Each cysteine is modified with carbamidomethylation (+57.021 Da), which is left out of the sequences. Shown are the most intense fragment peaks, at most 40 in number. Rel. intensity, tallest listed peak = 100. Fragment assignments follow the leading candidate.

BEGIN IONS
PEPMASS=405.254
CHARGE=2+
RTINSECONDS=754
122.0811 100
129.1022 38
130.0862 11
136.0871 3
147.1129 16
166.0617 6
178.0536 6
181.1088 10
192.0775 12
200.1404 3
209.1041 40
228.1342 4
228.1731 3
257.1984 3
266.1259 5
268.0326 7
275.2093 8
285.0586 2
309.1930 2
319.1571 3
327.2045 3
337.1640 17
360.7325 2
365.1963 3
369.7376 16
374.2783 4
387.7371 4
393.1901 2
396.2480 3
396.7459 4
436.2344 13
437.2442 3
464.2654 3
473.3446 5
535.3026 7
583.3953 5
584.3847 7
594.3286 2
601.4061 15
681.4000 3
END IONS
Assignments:
  147.11 y(1) +K
  275.21 y(2) +K
  374.28 y(3) +V
  473.34 y(4) +V
  601.41 y(5) +Q
  369.74 y(6)^2 +H
  209.10 b(2) +AH
  337.16 b(3) +Q
  436.23 b(4) +V
  535.30 b(5) +V
  129.10 y(1)-18
  130.09 y(1)-17
  257.20 y(2)-18
  584.38 y(5)-17
  319.16 b(3)-18
  181.11 a(2)
  396.25 prec-18^2
  396.75 prec-17^2
  200.14 internal QV-28
  228.13 internal QV
  228.17 internal VK
  266.13 internal HQ
  327.20 internal QVV
  365.20 internal HQV
  464.27 internal HQVV
Rank 1: AHQVVKK
ID confidence: 0.99
Chemical formula: C36H64N12O9
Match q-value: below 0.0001
Source protein: Syntenin-2 (SDCBP2, Q9H190)
Location: 168-174
Species: Homo sapiens
Observed mass: 808.493 Da

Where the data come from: Sample from Homo sapiens. The study asks how zinc deficiency changes the secreted mucin O-glycoproteome (mucinome) of the human goblet cell model HT29-MTX. Cells were grown under zinc deficient, zinc adequate and control conditions in biological triplicates, and mucins in the culture supernatant (plus one cell lysate) were enriched and analysed by glycoproteomics. The proteins had been digested by trypsin. Spectra from Orbitrap Eclipse, fragmentation method HCD.